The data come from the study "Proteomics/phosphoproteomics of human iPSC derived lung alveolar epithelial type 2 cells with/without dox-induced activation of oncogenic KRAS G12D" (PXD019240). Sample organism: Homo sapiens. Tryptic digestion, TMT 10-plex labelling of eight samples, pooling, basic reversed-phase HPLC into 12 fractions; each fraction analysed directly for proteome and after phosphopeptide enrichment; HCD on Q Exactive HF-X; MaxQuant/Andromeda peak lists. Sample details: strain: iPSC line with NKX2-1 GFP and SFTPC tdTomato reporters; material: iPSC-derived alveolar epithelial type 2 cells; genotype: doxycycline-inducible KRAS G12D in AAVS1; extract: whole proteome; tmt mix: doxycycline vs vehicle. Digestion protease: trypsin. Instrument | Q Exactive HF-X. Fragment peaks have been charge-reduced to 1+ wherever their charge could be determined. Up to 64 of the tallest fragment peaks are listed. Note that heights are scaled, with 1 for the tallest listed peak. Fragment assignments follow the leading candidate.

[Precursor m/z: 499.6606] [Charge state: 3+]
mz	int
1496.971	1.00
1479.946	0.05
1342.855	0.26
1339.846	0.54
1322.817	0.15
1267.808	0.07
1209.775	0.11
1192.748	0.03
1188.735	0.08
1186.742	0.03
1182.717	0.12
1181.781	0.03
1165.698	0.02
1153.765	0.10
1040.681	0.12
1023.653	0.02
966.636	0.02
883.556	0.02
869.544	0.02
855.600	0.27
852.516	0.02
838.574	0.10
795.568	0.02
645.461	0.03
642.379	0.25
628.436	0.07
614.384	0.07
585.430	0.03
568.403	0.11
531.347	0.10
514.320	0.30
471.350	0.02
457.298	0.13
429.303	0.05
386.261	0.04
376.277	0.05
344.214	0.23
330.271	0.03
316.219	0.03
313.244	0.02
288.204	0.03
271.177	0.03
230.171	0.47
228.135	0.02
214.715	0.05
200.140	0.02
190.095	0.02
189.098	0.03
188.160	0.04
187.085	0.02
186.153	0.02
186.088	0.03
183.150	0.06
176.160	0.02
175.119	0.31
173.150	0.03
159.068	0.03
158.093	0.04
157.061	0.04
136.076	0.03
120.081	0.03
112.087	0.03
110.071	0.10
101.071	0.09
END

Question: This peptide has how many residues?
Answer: It contains 9 residues.

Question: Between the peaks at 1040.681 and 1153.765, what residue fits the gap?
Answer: The residue mass of leucine or isoleucine (L/I) is 113.084, which matches the gap of 113.084.

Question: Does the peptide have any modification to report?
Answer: Yes - a TMT 6/10/11-plex tag on the N-terminus and a TMT 6/10/11-plex tag on K7.

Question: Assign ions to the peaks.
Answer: y1 +R (175.119), y2 +I (288.204), y3 +K(tmt) (645.461), y5 +PI (855.600), y7 +GQ (1040.681), y8 +L (1153.765), b1 +(tmt)-N (344.214), b2 +L (457.298), b3 +G (514.320), b4 +Q (642.379), b6 +PI (852.516), b7 +K(tmt) (1209.775), y1-NH3 (158.093), y2-NH3 (271.177), y3-NH3 (628.436), y5-NH3 (838.574), y6-NH3 (966.636), y7-NH3 (1023.653), b7-NH3 (1192.748), a1 (316.219), a2 (429.303), a4 (614.384), a7 (1181.781), prec (1496.971), PIK(tmt) internal (568.403), imm(Q) (101.071), imm(R-NH3) (112.087), tag ion (230.171)

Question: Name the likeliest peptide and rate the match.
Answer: (tmt)-NLGQPIK(tmt)IR (near certain)